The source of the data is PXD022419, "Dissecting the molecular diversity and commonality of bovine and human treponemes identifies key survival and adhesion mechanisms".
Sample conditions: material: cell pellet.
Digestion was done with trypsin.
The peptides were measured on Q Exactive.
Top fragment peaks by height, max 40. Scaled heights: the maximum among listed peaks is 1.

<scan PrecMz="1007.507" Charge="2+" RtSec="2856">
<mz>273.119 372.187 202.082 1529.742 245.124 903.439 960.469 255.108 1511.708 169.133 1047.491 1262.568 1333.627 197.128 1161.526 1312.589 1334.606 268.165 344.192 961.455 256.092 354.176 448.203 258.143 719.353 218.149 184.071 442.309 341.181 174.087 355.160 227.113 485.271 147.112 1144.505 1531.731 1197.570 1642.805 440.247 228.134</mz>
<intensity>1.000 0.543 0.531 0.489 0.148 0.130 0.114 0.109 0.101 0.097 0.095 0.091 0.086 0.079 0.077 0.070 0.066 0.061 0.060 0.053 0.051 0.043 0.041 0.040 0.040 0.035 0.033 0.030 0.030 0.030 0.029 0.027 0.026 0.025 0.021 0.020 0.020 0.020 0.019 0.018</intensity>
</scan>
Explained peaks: 147.11 -> y1, 169.13 -> PV-CO internal, 174.09 -> a2, 184.07 -> b2-H2O, 197.13 -> PV internal, 202.08 -> b2, 218.15 -> y2, 245.12 -> a3, 255.11 -> b3-H2O, 256.09 -> b3-NH3, 258.14 -> SAV internal, 268.17 -> PVA internal, 273.12 -> b3, 344.19 -> a4, 354.18 -> b4-H2O, 355.16 -> b4-NH3, 372.19 -> b4, 448.20 -> y4, 485.27 -> b5, 719.35 -> y7, 903.44 -> y9, 960.47 -> y10, 1047.49 -> y11, 1144.51 -> y12-NH3, 1161.53 -> y12, 1262.57 -> y13, 1333.63 -> y14, 1529.74 -> y16, 1642.81 -> y17
Candidates:
1. NSAVIPVATNSGPSGTLDDAK (0.99)
Modified residues: none
Elemental formula: C84H140N24O33
Calculated monoisotopic mass: 2013.0015 Da
Explained intensity: 90%
Backbone bonds with an ion: 14 of 20
Source protein: Phosphate/phosphite/phosphonate ABC transporter, periplasmic binding protein (HMPREF9195_00024, A0AA87TFY4)
Residues: 115-135
Neutral mass: 2012.999 Da
Order not shown by the fragments: N1-S2, P6-V7, P13-S14, G15-L17